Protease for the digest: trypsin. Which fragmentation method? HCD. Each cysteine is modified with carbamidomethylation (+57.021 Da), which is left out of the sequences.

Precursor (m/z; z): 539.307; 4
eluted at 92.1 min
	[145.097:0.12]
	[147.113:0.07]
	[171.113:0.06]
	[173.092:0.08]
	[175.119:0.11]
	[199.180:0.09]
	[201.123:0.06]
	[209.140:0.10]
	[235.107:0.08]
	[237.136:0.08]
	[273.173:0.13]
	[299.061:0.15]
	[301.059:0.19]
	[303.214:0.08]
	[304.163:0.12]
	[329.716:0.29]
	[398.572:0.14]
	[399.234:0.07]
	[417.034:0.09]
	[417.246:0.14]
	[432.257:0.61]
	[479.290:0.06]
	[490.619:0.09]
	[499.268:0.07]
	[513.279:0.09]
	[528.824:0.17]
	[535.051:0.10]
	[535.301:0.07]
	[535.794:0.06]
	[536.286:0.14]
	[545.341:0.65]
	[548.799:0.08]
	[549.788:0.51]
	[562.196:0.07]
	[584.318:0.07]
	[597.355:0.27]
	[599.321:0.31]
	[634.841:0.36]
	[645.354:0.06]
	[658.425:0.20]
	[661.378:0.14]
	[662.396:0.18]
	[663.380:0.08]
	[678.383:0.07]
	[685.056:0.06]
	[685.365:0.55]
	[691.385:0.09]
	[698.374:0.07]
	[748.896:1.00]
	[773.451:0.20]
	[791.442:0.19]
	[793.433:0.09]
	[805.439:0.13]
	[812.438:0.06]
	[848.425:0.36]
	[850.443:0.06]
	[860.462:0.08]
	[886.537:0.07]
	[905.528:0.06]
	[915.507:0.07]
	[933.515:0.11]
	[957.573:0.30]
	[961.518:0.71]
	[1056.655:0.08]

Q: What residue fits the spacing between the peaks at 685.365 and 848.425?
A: Difference 163.060, in line with tyrosine (Y) (residue mass 163.063).

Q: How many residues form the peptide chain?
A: 19 residues long.

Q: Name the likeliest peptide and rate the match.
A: TAVRAADYLHVALDLLERK [very strong]

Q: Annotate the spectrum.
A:
- a2, 145.097
- y1, 147.113
- internal-AV, 171.113
- b2, 173.092
- internal-HV-CO, 209.140
- internal-HV, 237.136
- y4^2, 273.173
- y2, 303.214
- y5^2, 329.716
- y10^3, 398.572
- internal-LER, 399.234
- y3, 432.257
- y8^2, 479.290
- y12^3, 490.619
- internal-YLHV, 513.279
- y9^2, 528.824
- precursor-NH3^4, 535.051
- precursor-NH3^4+i, 535.301
- y4, 545.341
- b10^2, 549.788
- y10^2, 597.355
- b11^2, 599.321
- b12^2, 634.841
- y5, 658.425
- y17^3, 661.378
- y18^3, 685.056
- b7, 685.365
- b13^2, 691.385
- b14^2, 748.896
- y6, 773.451
- b15^2, 805.439
- b8, 848.425
- y7, 886.537
- y16-NH3^2, 933.515
- y8, 957.573
- b9, 961.518